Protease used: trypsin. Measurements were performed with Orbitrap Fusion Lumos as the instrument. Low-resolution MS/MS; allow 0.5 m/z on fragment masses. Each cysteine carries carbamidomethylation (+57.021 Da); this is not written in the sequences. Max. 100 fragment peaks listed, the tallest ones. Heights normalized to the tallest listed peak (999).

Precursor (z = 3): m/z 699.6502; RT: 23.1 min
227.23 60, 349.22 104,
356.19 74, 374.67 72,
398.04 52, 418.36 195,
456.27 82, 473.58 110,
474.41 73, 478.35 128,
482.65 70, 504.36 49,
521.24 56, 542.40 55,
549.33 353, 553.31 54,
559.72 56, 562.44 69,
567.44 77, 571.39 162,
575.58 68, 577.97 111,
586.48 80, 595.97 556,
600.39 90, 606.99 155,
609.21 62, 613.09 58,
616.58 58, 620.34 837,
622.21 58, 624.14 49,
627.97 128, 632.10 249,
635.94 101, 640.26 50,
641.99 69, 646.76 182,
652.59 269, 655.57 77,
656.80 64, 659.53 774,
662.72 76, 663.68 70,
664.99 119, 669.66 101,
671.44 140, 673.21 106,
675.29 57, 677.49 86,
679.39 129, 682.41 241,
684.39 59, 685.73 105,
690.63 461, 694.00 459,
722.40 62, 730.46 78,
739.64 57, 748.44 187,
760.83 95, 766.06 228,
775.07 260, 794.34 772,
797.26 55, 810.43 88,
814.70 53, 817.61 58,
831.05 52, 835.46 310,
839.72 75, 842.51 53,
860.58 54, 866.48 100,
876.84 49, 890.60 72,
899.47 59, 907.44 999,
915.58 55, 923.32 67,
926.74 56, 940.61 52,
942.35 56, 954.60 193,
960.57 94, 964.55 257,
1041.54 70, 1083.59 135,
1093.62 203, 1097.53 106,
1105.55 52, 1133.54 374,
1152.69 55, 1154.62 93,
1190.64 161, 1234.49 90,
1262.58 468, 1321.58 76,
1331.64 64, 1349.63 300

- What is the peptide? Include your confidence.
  {"YDRDEDLPEESKAAESSR": 0.99}

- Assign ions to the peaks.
  b7+ 907.44, y6+ 620.34, b6+ 794.34, y11++ 595.97, b10+ 1262.58, parent-H2O+++ 694.00, b9+ 1133.54, y5+ 549.33, y8+ 835.46, b11+ 1349.63, y12++ 652.59, b13++ 775.07, y9+ 964.55, b10++ 632.10, b13-H2O++ or y14-NH3++ 766.06, y10+ 1093.62, y7+ 748.44, y11+ 1190.64, b5+ 679.39, y4+ 478.35, y3+ 349.22, b14++ 810.43, b9++ 567.44, b11-H2O+ 1331.64, b11++ 675.29